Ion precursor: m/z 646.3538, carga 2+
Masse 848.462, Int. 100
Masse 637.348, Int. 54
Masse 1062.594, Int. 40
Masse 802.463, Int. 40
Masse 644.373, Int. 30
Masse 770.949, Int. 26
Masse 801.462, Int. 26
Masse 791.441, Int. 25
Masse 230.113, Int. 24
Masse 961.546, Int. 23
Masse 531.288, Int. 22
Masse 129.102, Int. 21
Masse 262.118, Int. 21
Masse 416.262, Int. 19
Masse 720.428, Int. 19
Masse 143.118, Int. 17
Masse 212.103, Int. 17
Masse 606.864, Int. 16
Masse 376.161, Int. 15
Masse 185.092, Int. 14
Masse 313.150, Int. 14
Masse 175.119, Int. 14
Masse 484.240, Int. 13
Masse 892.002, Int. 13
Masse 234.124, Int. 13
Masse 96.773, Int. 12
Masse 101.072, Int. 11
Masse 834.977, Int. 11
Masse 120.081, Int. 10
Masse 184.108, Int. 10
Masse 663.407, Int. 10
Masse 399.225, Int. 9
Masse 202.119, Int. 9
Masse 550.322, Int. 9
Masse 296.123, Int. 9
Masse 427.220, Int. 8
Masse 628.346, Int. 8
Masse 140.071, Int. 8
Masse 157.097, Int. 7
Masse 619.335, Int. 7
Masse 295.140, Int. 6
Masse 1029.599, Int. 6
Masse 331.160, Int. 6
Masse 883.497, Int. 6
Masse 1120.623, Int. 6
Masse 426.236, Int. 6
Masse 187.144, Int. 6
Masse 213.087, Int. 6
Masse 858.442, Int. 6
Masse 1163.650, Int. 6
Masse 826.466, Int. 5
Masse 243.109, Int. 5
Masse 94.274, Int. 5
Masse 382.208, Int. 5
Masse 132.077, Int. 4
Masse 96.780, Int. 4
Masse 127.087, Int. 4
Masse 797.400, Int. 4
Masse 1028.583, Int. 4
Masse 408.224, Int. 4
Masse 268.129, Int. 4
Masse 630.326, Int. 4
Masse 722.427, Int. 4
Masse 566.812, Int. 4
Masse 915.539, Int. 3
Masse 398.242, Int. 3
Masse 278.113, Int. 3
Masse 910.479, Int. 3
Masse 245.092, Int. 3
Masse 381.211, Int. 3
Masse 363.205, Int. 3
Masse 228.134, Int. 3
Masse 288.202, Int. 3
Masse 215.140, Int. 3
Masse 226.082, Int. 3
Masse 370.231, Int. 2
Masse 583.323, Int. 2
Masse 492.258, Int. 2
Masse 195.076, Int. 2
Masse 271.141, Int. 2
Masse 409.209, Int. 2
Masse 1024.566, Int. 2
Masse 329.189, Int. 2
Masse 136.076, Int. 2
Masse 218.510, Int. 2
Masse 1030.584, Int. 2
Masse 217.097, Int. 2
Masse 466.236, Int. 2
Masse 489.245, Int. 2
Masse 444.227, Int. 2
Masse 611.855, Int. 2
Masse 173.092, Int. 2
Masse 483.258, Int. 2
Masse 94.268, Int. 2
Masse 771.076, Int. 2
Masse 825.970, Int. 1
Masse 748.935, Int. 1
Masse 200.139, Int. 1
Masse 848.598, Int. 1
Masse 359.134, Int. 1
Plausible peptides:
1. QTTLGFIDQLR (almost certain, 99%)
Elemental formula: C57H94N16O18
Theoretical neutral mass: 1290.6932 Da
Error: -0.1 ppm
Explained intensity: 50%
Bond coverage: 10 of 10
Assignments:
- 175.119: y1+
- 288.202: y2+
- 416.262: y3+
- 531.288: y4+
- 644.373: y5+
- 791.441: y6+
- 848.462: y7+
- 961.546: y8+
- 1062.594: y9+
- 1163.650: y10+
- 230.113: b2+
- 331.160: b3+
- 212.103: b2-H2O+
- 213.087: b2-NH3+
- 313.150: b3-H2O+
- 426.236: b4-H2O+
- 427.220: b4-NH3+
- 483.258: b5-H2O+
- 484.240: b5-NH3+
- 630.326: b6-H2O+
- 858.442: b8-H2O+
- 101.072: a1+
- 202.119: a2+
- 637.348: precursor-H2O++
- 187.144: int TL-CO
- 215.140: int TL
- 120.081: imm(F)

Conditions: Digested with trypsin. Mass spectrometer: Q Exactive. Fragmentation method: HCD.